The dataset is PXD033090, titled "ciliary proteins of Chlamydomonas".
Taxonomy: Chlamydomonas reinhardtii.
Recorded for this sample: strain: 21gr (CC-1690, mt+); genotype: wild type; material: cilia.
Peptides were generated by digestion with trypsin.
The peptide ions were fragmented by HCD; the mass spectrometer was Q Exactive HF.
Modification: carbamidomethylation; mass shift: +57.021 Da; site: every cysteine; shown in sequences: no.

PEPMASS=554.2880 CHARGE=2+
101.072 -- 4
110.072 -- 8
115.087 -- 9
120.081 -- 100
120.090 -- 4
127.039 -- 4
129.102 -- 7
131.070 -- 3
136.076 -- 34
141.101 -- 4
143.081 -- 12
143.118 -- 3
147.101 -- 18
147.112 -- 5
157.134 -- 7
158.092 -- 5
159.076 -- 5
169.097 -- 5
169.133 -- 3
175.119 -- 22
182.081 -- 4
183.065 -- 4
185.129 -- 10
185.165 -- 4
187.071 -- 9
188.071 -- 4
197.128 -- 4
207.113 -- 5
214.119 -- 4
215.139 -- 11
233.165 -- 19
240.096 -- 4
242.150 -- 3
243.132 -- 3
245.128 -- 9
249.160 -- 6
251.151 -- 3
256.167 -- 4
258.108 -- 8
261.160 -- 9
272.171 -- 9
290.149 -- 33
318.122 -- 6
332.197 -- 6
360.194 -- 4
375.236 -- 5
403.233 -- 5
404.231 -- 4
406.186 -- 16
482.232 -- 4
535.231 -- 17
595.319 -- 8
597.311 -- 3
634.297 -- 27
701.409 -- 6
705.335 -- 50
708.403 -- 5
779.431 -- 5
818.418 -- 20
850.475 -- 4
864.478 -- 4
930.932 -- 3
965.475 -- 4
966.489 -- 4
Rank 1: AAFLAVEACR (almost certain)
Modifications: only the fixed ones; Matched intensity: 59%; Bond coverage: 7 of 9; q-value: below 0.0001
Fragment assignments: {"immonium F": 120.081, "y(6)": 705.335, "b(3)": 290.149, "y(5)": 634.297, "y(1)": 175.119, "y(7)": 818.418, "internal-FL-CO": 233.165, "y(4)": 535.231, "y(3)": 406.186, "b(2)": 143.081, "internal-LA": 185.129, "a(2)": 115.087, "internal-FL": 261.160, "internal-LA-CO": 157.134, "y(2)-NH3": 318.122, "internal-AFL": 332.197, "b(4)": 403.233, "a(4)": 375.236, "y(1)-NH3": 158.092}